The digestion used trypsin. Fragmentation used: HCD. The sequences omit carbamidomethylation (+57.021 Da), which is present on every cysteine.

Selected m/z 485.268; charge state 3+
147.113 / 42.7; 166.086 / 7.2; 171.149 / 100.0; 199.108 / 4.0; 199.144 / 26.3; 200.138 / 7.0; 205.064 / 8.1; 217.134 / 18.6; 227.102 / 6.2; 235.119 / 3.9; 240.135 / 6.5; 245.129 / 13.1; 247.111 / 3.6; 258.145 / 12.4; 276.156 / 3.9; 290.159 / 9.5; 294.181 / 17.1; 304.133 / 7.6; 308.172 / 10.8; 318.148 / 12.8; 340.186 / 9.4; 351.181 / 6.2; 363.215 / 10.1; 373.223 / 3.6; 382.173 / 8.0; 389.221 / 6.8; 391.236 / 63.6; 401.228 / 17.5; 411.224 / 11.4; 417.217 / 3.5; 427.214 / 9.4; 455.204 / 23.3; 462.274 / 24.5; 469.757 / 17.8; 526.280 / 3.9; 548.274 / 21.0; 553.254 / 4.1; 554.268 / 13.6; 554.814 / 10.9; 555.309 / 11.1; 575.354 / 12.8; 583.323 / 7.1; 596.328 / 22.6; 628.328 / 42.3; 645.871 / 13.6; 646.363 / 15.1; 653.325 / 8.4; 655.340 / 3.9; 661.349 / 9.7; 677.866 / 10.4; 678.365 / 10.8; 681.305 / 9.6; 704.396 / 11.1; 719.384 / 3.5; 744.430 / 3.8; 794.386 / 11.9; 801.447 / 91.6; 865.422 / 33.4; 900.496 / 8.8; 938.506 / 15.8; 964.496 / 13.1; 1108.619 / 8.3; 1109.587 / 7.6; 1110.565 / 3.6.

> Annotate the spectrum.
a2 (171.15) | y7 (801.45) | y3 (391.24) | y1 (147.11) | y11++ (628.33) | b2 (199.14) | y4 (462.27) | int M(ox)GLH (455.20) | y11-CH4SO++ (596.33) | int PF-CO (217.13) | y8++ (469.76) | y7++ (401.23) | y2 (294.18) | y8 (938.51) | int PF (245.13) | y5 (575.35) | int M(ox)GL (318.15) | int PEIA (411.22) | y6 (704.40) | y10++ (554.81) | int GLH (308.17) | y12++ M+1 (678.37) | y12++ (677.87) | int PEI (340.19) | y10 (1108.62) | int M(ox)G (205.06) | int VM(ox)G (304.13) | int PE (227.10) | int PE-CO (199.11) | int HP (235.12) | int PEIAPF (655.34) | int VM(ox) (247.11) | y3-H2O (373.22) | int VM(ox)GL (417.22)

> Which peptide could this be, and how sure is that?
VVM(ox)GLHPEIAPFK (high)